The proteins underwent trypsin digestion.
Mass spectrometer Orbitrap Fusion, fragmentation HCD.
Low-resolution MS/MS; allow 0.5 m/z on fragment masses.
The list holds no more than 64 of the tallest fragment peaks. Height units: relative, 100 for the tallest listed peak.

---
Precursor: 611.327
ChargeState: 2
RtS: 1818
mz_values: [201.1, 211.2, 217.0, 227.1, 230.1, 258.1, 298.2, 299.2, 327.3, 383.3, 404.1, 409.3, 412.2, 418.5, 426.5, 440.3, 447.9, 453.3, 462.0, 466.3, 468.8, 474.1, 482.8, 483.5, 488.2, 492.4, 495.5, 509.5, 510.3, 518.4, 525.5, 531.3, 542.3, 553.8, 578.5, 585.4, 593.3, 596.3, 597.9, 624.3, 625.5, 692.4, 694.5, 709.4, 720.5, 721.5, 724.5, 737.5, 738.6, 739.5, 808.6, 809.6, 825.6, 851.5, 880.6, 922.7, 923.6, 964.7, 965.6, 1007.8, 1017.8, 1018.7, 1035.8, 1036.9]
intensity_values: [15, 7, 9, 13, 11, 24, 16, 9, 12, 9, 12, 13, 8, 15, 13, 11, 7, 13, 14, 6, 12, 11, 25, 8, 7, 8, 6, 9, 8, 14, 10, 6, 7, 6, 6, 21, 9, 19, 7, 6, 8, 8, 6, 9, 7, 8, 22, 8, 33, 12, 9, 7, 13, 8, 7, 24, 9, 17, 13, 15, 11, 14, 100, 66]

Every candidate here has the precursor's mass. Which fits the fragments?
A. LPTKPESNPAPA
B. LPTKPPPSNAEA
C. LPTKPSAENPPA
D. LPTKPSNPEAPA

The answer is D. Counting the matched b and y ions gives 8 for A, 5 for B, 6 for C and 11 for D.

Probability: 0.99
Labelled peaks: 258.1 = y3, 211.2 = b2, 440.3 = b4, 738.6 = b7, 964.7 = b9, 1035.8 = b10, 466.3 = y5-H2O, 720.5 = b7-H2O, 721.5 = b7-NH3, 1018.7 = b10-NH3, 509.5 = a5, 739.5 = b7 iso1, 965.6 = b9 iso1, 1036.9 = b10 iso1